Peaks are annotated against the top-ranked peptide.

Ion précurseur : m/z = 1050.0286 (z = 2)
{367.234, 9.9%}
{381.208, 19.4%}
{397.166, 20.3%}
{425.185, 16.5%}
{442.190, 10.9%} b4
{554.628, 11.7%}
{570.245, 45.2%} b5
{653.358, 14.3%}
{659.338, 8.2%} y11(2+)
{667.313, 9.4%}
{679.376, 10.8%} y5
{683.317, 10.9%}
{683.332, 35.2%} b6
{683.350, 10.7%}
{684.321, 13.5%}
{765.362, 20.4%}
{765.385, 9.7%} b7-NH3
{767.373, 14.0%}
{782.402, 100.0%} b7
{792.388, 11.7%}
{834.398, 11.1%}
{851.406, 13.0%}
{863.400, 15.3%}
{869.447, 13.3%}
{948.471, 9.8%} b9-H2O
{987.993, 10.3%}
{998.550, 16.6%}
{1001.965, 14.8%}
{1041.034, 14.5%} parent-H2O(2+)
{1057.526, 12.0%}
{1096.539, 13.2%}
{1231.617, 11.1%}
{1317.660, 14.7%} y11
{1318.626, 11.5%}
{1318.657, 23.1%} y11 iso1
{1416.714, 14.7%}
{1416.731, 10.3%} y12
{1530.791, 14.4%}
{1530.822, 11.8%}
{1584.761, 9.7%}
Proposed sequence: (cam)-GPTEQLVSPEPEVYEIVR, probability 0.40
Precursor neutral mass: 2098.043 Da

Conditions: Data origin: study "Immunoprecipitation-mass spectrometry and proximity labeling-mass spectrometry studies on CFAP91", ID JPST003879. Origin (species): Mus musculus. Recorded for this sample: method: nanoLC-MS/MS, timsTOF Pro. The sample was digested using trypsin.